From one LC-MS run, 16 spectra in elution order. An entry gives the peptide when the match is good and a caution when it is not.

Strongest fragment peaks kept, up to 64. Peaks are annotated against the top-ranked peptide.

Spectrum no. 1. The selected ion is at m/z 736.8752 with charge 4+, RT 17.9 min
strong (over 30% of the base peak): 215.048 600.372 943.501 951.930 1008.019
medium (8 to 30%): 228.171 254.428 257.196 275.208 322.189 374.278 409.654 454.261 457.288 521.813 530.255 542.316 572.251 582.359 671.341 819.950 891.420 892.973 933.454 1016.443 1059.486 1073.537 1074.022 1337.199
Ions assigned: none
Proposed peptides: not identified

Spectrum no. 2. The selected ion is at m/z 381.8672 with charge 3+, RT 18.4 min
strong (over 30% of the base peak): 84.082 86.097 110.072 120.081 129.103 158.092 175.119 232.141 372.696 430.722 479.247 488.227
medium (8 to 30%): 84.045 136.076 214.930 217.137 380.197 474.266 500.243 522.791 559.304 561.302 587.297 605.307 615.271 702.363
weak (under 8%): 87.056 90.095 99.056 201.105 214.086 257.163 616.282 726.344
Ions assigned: y1 +R = 175.12, y2 +G = 232.14, y7 = 702.36, y8++ +G = 380.20, y9++ +T = 430.72, y10++ +P = 479.25, y1-NH3 = 158.09
Proposed peptides:
1. VSPTGAAGRDGR (confidence 0.95)
Mods: none
Mass error: +0.5 ppm
Backbone bonds with an ion: 6 of 11
Order not fixed by the main ion series: V1-S2, A6-D10

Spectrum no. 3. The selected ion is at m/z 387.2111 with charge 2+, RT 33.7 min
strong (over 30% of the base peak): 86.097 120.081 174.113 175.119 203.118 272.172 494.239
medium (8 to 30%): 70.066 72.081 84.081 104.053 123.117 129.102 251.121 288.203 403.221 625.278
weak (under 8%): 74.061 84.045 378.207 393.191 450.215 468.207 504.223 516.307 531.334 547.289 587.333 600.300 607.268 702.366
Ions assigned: y1 +R = 175.12, y2 +L = 288.20, y4 +EV = 516.31, y6 +DA = 702.37, b5-H2O = 468.21, prec-H2O++ = 378.21, immonium V = 72.08, immonium E-H2O = 84.05, immonium L/I = 86.10
Proposed peptides:
1. ADAEVLR (confidence 0.65)

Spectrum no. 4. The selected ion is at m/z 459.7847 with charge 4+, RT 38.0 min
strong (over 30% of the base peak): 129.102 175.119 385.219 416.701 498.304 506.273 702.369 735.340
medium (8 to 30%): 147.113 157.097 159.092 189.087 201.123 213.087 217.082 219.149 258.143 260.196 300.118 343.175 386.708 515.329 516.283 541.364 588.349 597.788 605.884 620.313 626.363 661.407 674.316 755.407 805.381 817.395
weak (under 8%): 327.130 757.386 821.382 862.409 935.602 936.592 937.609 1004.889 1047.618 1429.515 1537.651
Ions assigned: y1 +K = 147.11, y9++ = 541.36, y10++ +E = 605.88, b3 +RLD = 385.22, b4 +I = 498.30, b5 +Q = 626.36, b6 +E = 755.41, y1-H2O = 129.10, y2-NH3 = 258.14, y11-NH3++ = 661.41
Proposed peptides:
1. RLDIQEALKRPIKQK (confidence 0.90)
Mods: none
Mass error: -0.4 ppm
Backbone bonds with an ion: 5 of 14
Order not fixed by the main ion series: R1-D3, A7-Q14
Another precursor seems to contribute: SPDNPFSR, charge 2, m/z 460.22; its peaks: y1 = 175.12, b3 = 300.12, y4 = 506.27, y5 = 620.31, y6 = 735.34

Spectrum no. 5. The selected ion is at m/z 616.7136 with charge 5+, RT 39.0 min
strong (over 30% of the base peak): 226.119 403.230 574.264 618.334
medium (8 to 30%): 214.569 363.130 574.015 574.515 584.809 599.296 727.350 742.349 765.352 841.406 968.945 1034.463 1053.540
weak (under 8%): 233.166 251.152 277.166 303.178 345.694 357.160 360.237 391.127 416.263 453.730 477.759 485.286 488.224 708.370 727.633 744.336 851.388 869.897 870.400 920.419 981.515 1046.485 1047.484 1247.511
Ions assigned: none
Proposed peptides: unassigned

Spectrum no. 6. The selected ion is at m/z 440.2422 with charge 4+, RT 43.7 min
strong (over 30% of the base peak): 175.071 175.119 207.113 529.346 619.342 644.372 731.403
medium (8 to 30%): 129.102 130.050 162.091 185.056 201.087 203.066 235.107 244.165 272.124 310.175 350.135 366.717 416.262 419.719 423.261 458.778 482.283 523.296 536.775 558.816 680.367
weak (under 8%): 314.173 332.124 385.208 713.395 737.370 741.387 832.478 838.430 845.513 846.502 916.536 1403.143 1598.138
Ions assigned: none
Proposed peptides: not identified

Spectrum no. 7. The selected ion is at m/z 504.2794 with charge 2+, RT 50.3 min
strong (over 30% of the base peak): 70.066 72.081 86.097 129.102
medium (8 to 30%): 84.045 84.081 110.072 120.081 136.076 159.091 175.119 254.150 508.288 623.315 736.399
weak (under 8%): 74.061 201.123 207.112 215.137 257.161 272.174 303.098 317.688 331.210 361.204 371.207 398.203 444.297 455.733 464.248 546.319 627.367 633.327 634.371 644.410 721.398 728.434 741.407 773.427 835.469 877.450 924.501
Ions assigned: y1 +R = 175.12, y4 +AYV = 508.29, y5 +D = 623.32, y6 +I = 736.40, y7 +V = 835.47, y2-NH3 = 257.16, b3-H2O = 254.15, TV internal = 201.12, immonium V = 72.08, immonium T = 74.06, immonium L/I = 86.10, immonium Y = 136.08
Proposed peptides:
1. ATVIDAYVR (confidence 0.90)
Mods: none
Mass error: -0.5 ppm
Backbone bonds with an ion: 5 of 8
Order not fixed by the main ion series: A1-T2, A6-V8

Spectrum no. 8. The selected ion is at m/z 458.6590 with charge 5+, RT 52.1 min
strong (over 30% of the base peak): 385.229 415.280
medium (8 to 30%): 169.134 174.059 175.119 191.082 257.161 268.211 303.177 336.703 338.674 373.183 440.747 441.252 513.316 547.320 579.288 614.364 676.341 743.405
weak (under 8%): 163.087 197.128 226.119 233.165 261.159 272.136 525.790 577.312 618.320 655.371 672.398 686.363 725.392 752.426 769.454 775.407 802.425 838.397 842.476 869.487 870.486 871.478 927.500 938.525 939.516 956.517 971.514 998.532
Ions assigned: y1 +R = 175.12, y5 = 672.40, y5++ = 336.70, y6 +P = 769.45, y6++ = 385.23, y9++ +PVQ = 547.32, b3 +AGP = 226.12, b10 = 927.50, b11 +A = 998.53, y5-NH3 = 655.37, y6-NH3 = 752.43, y7-NH3++ = 440.75, b20-NH3++ = 971.51, PASHIA internal = 577.31
Proposed peptides:
1. AGPPVPASHIAPTPVQPPMIRR (confidence 0.90)
Mods: none
Mass error: +0.5 ppm
Backbone bonds with an ion: 7 of 21
Order not fixed by the main ion series: A1-P3, P4-I10, P12-T13, P14-Q16, P18-R21

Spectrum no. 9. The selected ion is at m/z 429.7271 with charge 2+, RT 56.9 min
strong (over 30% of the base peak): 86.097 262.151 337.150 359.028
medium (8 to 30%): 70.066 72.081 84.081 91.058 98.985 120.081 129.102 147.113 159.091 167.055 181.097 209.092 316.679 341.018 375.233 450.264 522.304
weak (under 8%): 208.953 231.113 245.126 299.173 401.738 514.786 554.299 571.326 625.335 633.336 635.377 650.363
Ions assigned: y2 +SR = 262.15, y3 +L = 375.23, y5 +FQ = 650.36, b2 +[-17.0265]-QP = 209.09, y2-NH3 = 245.13, y5-NH3 = 633.34, y5-H2O++ = 316.68, a2 = 181.10, immonium P = 70.07, immonium L/I = 86.10, immonium F = 120.08
Proposed peptides:
1. [-17.0265]-QPFQLSR (confidence 0.25)
2. [-17.0265]-QPQFLSR (confidence 0.05)

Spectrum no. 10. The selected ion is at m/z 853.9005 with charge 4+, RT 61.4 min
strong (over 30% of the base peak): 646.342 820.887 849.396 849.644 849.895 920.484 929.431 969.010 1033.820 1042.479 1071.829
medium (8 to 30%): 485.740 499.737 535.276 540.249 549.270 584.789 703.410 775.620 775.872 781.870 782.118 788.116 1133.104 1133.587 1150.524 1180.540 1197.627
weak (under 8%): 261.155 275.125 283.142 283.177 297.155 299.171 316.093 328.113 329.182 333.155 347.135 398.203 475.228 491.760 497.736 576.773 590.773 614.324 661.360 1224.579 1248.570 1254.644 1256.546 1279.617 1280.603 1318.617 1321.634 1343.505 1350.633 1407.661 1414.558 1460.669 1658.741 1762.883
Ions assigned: none
Proposed peptides: not identified

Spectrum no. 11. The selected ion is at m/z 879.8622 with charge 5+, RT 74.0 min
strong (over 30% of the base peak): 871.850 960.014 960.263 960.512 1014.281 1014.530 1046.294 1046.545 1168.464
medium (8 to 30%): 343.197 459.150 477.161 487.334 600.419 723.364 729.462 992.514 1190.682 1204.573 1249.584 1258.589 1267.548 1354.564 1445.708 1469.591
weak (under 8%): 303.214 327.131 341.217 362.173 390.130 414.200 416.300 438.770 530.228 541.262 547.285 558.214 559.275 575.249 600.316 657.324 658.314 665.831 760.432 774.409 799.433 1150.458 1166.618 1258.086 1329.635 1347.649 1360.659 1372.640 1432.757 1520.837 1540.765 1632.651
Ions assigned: none
Proposed peptides: no reliable match

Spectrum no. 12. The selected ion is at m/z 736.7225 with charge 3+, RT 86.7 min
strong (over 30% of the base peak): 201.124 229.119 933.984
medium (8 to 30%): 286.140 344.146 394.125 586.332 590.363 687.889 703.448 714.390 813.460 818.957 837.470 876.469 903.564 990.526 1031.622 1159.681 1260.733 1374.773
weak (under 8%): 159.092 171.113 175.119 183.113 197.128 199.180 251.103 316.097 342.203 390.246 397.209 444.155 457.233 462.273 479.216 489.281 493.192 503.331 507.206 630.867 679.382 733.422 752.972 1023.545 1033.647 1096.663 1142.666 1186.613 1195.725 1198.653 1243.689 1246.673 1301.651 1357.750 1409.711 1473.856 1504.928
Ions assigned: none
Proposed peptides: no confident match

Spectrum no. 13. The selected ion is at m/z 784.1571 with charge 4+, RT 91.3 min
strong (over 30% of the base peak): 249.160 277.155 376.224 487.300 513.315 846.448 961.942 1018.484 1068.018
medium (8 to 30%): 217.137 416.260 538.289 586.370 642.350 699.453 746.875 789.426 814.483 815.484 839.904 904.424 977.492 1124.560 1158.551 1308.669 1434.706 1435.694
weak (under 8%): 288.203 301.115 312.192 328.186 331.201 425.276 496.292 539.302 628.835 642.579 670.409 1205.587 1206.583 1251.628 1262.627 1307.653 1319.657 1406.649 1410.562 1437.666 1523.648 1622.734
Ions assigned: none
Proposed peptides: unknown
Several fragments fit a peptide of similar m/z: MLPTIIADNAGYDSADLVAQLR, charge 3, m/z 783.07; its peaks: y2 = 288.20, y3 = 416.26, y4 = 487.30, y5 = 586.37, y6 = 699.45, y7 = 814.48, y12 = 1307.65

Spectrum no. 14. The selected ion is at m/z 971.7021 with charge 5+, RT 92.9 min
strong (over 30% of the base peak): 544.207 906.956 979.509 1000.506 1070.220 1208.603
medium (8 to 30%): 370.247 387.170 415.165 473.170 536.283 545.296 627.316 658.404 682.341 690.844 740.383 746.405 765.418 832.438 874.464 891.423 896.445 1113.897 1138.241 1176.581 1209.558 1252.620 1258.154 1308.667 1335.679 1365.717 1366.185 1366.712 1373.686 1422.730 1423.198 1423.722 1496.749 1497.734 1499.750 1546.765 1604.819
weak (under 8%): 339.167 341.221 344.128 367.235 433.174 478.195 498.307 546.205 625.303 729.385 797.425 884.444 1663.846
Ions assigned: none
Proposed peptides: none found

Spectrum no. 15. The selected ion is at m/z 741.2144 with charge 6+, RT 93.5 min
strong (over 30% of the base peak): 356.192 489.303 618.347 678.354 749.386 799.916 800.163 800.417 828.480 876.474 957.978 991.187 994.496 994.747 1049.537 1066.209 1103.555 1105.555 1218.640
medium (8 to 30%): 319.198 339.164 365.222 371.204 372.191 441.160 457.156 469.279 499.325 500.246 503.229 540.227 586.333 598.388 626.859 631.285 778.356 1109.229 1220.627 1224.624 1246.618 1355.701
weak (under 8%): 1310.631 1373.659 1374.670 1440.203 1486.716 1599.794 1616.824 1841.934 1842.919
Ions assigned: y3 +TAK = 319.20, y5 +GL = 489.30, y6 +E = 618.35, y7 +M = 749.39, y10 +QDL = 1105.56, y11 +L = 1218.64, y12 +H = 1355.70, y12++ = 678.35, y23+++ = 876.47, y28+++ = 1066.21, b3 +NLQ = 356.19, b4 +L = 469.28, b10 = 1246.62, b3-NH3 = 339.16, NKQ internal = 371.20, PEDD internal = 457.16, ENKQ internal = 500.25, MENK internal = 503.23
Proposed peptides:
1. NLQLFMENKQPEDDLFDRLNTGILNKHLQDLMEGLTAK (confidence 0.90)
Mods: none
Mass error: +0.4 ppm
Backbone bonds with an ion: 11 of 37
Order not fixed by the main ion series: N1-Q3, F5-Q10, P11-L15, F16-K26, Q29-L31, G34-L35, T36-K38

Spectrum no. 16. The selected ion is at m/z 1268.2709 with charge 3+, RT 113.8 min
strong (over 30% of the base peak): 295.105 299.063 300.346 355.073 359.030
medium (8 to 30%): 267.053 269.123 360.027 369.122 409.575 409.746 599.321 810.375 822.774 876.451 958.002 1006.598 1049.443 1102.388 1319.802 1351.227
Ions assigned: none
Proposed peptides: unassigned

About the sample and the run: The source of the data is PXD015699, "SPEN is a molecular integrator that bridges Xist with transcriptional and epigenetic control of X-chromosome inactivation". Sample source (organism): Mus musculus. Sample conditions: material: nuclear extract; extract: GFP-trap immunoprecipitate. Cleavage enzyme: trypsin. Acquisition details: instrument Q Exactive HF-X, fragmentation HCD.